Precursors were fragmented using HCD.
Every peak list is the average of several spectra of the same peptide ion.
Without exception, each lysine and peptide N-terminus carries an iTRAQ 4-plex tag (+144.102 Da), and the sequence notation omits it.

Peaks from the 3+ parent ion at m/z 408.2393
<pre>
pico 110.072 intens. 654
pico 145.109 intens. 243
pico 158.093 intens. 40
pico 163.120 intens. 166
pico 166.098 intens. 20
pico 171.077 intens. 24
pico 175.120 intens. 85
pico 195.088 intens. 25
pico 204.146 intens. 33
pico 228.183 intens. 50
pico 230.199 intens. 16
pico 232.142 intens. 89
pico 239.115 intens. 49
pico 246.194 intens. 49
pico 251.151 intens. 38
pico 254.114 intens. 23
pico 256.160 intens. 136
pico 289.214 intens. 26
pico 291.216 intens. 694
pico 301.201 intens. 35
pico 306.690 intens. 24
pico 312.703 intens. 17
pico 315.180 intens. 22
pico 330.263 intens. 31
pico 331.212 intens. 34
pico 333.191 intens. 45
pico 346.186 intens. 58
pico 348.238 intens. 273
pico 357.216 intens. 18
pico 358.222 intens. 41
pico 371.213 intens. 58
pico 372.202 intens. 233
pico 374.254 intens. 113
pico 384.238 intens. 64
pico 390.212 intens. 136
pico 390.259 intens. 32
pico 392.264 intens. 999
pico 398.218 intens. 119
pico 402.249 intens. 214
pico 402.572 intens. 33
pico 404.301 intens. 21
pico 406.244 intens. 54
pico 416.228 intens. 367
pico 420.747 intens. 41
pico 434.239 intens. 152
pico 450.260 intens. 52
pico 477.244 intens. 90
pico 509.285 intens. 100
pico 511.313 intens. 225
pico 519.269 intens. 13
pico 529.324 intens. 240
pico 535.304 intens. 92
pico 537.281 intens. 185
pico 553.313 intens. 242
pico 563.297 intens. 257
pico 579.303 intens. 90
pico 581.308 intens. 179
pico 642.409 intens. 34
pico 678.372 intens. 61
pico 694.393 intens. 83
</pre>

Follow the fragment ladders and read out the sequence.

The precursor is at m/z 408.2393, its charge is 3+, and its neutral mass is 1221.696 Da.

The y series goes from the C-terminus, and its starting value is water plus a proton (19.018):
y1 291.216: +272.198 = K(+144.10)
y2 392.264: +101.048 = T
y3 529.324: +137.060 = H
y4 642.409: +113.085 = L/I
Subtracting the last y ion from MH+: 580.29 = a gap of unknown composition

b ions read from the N-terminal end; the starting point is a proton (1.007):
b1 232.142: +231.135 = S with the terminal +144.10
b2 333.191: +101.049 = T
b3 434.239: +101.048 = T
b4 581.308: +147.069 = F
b5 694.393: +113.085 = L/I
Gap from the last b ion to MH+ - H2O: 510.30 = a gap of unknown composition

The sequence assigned to this spectrum is STTFLHTK, and its computed mass is 1221.696 Da. These steps cannot tell L from I.

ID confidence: 99%
Peak labels: 110.072 Imm-H, 145.109 intact tag, 204.146 a1, 232.142 b1, 239.115 HT internal, 251.151 LH internal, 256.160 y3-H2O 2+, 291.216 y1, 312.703 y4-H2O 2+, 315.180 b2-H2O, 333.191 b2, 374.254 y2-H2O, 392.264 y2, 398.218 FLH internal, 406.244 a3, 416.228 b6 2+, 434.239 b3, 511.313 y3-H2O, 529.324 y3, 553.313 a4, 563.297 b4-H2O, 581.308 b4, 642.409 y4, 694.393 b5